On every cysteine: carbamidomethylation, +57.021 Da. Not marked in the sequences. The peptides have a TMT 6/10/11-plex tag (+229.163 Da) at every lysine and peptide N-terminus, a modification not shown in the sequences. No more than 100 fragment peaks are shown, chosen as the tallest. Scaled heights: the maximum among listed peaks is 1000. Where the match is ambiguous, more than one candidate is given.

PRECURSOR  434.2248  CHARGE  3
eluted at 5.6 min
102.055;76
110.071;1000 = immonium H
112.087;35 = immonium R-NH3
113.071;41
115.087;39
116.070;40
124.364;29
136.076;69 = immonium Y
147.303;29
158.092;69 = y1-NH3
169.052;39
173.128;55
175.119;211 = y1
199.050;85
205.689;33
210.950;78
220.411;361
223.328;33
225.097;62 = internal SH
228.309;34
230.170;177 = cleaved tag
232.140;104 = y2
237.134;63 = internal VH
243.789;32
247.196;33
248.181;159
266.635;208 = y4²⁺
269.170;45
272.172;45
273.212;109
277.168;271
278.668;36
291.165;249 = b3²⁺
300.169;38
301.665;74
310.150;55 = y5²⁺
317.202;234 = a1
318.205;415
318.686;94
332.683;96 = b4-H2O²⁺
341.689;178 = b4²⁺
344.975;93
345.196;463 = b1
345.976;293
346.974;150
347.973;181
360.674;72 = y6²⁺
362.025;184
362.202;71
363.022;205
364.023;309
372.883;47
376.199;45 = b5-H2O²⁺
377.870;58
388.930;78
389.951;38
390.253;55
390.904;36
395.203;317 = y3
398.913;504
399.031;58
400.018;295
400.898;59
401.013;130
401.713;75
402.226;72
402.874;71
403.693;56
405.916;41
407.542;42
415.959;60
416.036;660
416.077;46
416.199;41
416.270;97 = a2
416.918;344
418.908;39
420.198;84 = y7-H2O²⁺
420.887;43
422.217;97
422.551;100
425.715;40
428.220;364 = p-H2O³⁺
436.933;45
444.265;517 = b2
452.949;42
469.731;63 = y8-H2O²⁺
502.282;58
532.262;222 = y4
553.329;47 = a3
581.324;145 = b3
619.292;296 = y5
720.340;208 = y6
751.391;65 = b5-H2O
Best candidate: DVHTSHYGR
Match confidence: 99%
Elemental formula: C53[13C]4H86N17[15N]O17
Theoretical neutral mass: 1299.6523 Da
Precursor mass error: +0.2 ppm
Share of listed intensity explained: 45%
Source protein: DNA-directed RNA polymerase subunit beta (rpoB, A0ABX6NLD5)
Protein positions: 548-556
Species: Oceanidesulfovibrio marinus

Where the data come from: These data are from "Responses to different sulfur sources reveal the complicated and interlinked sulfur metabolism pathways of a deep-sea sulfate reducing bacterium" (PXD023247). The biological material was derived from Oceanidesulfovibrio marinus. Sample details: run type: fraction series; strain: CS1; material: cells. Digestion protease: trypsin. Instrument used: Q Exactive Plus. Fragmentation used: HCD.